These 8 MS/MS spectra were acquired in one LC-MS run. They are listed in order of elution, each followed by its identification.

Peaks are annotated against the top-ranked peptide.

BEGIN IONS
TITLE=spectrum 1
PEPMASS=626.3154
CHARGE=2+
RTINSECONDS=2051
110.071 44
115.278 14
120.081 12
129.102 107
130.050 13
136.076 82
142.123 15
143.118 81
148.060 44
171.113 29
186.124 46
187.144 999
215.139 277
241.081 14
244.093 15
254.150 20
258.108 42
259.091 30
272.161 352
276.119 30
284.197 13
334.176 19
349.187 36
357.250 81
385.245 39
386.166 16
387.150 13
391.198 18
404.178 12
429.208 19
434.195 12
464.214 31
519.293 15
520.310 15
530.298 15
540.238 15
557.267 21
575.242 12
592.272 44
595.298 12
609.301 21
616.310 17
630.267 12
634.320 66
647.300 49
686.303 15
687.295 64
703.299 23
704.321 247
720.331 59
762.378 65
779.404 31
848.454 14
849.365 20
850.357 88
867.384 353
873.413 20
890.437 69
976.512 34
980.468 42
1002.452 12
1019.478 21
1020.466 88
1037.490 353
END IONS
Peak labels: 187.144 a2; 867.384 y7; 1037.490 y9; 272.161 b3; 215.139 b2; 704.321 y6; 850.357 y7-NH3; 1020.466 y9-NH3; 136.076 imm(Y); 357.250 a4; 143.118 LG-CO internal; 687.295 y6-NH3; 647.300 y5; 186.124 GK internal; 148.060 y1; 258.108 y2-H2O; 980.468 y8; 385.245 b4; 349.187 YGK internal; 976.512 b9; 464.214 YGKD internal; 259.091 y2-NH3; 276.119 y2; 171.113 LG internal; 1019.478 y9-H2O; 254.150 b3-H2O; 429.208 GKDQ internal; 334.176 GLY internal; 391.198 GLYG internal; 386.166 y3-H2O; 244.093 DQ internal; 530.298 b5-H2O; 848.454 b8; 284.197 LGL internal; 130.050 y1-H2O; 387.150 y3-NH3; 434.195 y7^2+; 404.178 y3; 630.267 y5-NH3
Proposed sequence: TLGLYGKDQQE
Confidence in the match: 0.90
Mods: none; Matched intensity: 83%; Order taken from the database: T1-L2, K7-D8

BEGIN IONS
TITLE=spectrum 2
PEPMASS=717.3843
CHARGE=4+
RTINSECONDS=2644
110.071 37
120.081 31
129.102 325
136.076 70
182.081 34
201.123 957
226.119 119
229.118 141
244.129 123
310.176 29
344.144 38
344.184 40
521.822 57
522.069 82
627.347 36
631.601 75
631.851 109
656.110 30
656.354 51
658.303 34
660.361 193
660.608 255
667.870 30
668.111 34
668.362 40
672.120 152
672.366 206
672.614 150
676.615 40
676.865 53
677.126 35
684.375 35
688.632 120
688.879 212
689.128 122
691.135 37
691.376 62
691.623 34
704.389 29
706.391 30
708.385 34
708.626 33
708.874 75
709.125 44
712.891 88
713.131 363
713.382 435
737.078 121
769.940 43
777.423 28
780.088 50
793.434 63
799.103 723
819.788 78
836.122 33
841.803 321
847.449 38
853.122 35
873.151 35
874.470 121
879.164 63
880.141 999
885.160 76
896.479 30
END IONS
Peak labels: 880.141 y22^3+; 201.123 a2; 799.103 y20^3+; 713.382 prec-NH3^4+ M+1; 713.131 prec-NH3^4+; 841.803 y21^3+; 660.608 y22^4+ M+1; 688.879 y23^4+ M+1; 660.361 y22^4+; 229.118 b2; 244.129 DK internal; 689.128 y23^4+ M+2; 737.078 y18^3+; 688.632 y23^4+; 631.851 y21^4+ M+1; 712.891 prec-H2O^4+; 631.601 y21^4+; 136.076 imm(Y); 780.088 y19^3+; 769.940 y12^2+; 344.144 b3; 853.122 b22^3+; 658.303 b6; 182.081 y1; 310.176 y2; 704.389 y11-H2O^2+
Proposed sequence: DIDKGEVSARQELKQRARYLAEKY
Confidence in the match: 0.90
Mods: none; Matched intensity: 70%; Order taken from the database: V7-E12, L13-E22

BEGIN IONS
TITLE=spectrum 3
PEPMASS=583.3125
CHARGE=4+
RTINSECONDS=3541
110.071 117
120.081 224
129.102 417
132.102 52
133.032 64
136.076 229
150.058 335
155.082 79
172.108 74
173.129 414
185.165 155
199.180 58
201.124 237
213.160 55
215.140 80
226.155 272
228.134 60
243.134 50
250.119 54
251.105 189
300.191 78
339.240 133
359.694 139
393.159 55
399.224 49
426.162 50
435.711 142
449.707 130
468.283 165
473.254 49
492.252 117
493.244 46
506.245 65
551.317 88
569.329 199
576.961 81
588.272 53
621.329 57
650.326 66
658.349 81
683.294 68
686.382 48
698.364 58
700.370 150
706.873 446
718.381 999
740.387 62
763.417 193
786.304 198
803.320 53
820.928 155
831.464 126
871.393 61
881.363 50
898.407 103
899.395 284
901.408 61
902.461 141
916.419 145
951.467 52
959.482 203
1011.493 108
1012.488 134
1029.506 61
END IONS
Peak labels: 706.873 y11^2+; 173.129 a2; 201.124 b2; 136.076 imm(Y); 959.482 y15^2+; 763.417 y12^2+; 820.928 y13^2+; 902.461 y14^2+; 110.071 imm(H); 658.349 y10^2+; 300.191 b3; 698.364 y11-NH3^2+; 132.102 y1
Proposed sequence: SLVINYDLPTNRENYIHRI
Confidence in the match: 0.99
Mods: none; Matched intensity: 27%; Order taken from the database: S1-L2, T10-R18

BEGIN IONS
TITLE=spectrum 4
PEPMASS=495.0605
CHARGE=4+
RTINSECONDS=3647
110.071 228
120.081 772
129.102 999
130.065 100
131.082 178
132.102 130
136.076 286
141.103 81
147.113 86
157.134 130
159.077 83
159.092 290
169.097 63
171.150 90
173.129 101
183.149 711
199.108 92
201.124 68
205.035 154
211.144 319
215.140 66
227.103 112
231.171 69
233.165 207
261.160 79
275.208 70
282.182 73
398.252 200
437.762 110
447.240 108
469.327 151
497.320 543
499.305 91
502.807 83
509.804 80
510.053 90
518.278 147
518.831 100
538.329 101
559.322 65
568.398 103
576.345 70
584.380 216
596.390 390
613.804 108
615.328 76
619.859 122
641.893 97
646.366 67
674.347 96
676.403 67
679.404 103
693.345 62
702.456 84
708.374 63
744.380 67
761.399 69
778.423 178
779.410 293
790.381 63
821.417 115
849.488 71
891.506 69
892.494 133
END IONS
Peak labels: 497.320 b5; 596.390 b6; 584.380 y11^2+; 398.252 b4; 469.327 a5; 132.102 y1; 568.398 a6; 641.893 y12^2+; 231.171 y2
Proposed sequence: RAVAVVVDPIQSVKGKVVI
Confidence in the match: 0.90
Mods: none; Matched intensity: 18%; Order taken from the database: R1-A4, P9-V17

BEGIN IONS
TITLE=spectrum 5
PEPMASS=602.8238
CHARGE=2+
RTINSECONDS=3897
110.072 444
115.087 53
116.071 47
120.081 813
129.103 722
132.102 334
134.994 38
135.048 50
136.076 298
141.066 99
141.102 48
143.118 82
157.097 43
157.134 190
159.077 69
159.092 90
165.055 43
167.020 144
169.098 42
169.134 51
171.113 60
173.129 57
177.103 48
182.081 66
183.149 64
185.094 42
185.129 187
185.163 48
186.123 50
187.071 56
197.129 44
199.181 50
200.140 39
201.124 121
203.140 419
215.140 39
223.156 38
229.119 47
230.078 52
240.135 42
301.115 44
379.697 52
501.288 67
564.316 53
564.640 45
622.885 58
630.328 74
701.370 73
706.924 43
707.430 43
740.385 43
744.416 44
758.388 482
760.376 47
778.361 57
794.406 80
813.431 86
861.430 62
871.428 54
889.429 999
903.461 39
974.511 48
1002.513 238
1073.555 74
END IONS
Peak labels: 889.429 b9; 758.388 b8; 203.140 y2; 132.102 y1; 1002.513 b10; 185.129 y2-H2O; 630.328 b6; 1073.555 b11; 701.370 b7; 501.288 b5; 861.430 a9; 379.697 b8^2+; 740.385 b8-H2O; 200.140 b2
Proposed sequence: KAVCVEAGMIAL
Confidence in the match: 0.99
Mods: none; Matched intensity: 38%; Order taken from the database: K1-A2, V3-V5

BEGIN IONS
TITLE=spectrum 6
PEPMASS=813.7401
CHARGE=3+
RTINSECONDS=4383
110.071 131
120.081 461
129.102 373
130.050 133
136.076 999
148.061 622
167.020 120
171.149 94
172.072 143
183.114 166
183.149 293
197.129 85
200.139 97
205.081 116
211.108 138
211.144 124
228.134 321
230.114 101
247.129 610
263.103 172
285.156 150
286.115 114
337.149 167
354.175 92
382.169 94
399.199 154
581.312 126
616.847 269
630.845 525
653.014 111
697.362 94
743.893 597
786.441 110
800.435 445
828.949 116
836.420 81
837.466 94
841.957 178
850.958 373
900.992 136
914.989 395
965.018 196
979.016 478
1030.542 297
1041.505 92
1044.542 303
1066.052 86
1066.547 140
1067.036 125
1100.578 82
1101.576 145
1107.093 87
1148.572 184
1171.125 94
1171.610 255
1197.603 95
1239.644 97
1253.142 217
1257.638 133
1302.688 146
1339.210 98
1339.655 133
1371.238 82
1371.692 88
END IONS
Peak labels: 136.076 imm(Y); 743.893 b13^2+; 630.845 b11^2+; 979.016 b17^2+; 120.081 imm(F); 800.435 b14^2+; 914.989 b16^2+; 850.958 b15^2+; 1044.542 b18^2+; 841.957 b15-H2O^2+; 581.312 b10^2+; 205.081 y2
Proposed sequence: RGSQQYRALTVPELTQQMFDA
Confidence in the match: 0.90
Mods: none; Matched intensity: 37%; Order taken from the database: R1-T10, P12-E13, D20-A21

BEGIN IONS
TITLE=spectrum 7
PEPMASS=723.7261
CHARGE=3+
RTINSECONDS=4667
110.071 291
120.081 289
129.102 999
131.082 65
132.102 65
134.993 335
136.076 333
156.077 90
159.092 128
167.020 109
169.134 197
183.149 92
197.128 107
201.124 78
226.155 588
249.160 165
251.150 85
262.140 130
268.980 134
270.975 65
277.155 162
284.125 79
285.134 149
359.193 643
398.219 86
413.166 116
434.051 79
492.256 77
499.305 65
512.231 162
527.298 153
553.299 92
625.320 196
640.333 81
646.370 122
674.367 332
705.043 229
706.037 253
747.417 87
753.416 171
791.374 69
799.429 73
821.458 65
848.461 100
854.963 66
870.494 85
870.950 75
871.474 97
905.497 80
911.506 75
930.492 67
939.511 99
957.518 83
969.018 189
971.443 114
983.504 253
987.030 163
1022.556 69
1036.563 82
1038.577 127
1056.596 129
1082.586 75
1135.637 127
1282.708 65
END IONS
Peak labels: 169.134 a2; 969.018 b16^2+; 987.030 y16^2+; 159.092 imm(W); 197.128 b2; 1036.563 y17^2+; 911.506 b15^2+; 930.492 y15^2+; 854.963 b14^2+; 132.102 y1
Proposed sequence: PVLESLRNTDRQWLIDTL
Confidence in the match: 0.90
Mods: none; Matched intensity: 11%; Order taken from the database: E4-L14
Probably mixed in: YLIHFPVSVKPGEEVIPKD [z=3] - 262.140 y2; 277.155 b2; 359.193 y3; 527.298 b4; 674.367 b5; 870.494 b7; 957.518 b8; 983.504 y9; 1056.596 b9

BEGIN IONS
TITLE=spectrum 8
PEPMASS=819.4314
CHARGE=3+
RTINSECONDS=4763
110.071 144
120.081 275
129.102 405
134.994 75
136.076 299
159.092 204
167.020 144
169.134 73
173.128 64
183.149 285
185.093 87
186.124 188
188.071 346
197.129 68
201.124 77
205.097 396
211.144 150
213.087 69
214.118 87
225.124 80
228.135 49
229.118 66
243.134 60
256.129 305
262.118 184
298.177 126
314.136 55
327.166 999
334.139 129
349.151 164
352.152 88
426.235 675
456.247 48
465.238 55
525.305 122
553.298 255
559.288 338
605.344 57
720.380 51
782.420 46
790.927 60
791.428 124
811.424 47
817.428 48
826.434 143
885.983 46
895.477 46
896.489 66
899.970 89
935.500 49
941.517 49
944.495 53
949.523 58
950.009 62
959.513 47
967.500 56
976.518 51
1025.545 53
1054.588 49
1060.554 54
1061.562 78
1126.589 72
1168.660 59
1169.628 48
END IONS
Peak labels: 205.097 y1; 559.288 y5; 136.076 imm(Y); 120.081 imm(F); 159.092 imm(W); 262.118 y2; 349.151 y3; 826.434 b15^2+; 334.139 b3-H2O; 298.177 PIS internal; 899.970 b16^2+; 352.152 b3; 1126.589 b21^2+; 790.927 b14^2+; 949.523 b17^2+; 314.136 PDT internal; 465.238 b4; 1054.588 b9; 817.428 b15-H2O^2+; 782.420 b14-NH3^2+
Proposed sequence: STYIKKIGYNPDTVAFVPISGW
Confidence in the match: 0.90
Mods: none; Matched intensity: 32%; Order taken from the database: S1-Y3, K5-Y9, N10-V14, P18-I19

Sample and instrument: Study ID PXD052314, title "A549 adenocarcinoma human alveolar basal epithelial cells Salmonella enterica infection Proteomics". The study's record names Escherichia coli and Homo sapiens. The study asks whether proteasome-derived peptides act as antimicrobial defense peptides and how proteasome composition changes during bacterial infection. A549 lung epithelial cells were infected with Salmonella enterica for 1 or 4 hours in triplicate and analysed by whole-cell shotgun proteomics, peptidomics of proteasome-derived peptides (MAPP) and proteasome pull-down proteomics. Experimental condition: strain: A549; material: cells. Protease digestion: not performed. Acquisition: HCD on Orbitrap Exploris 480.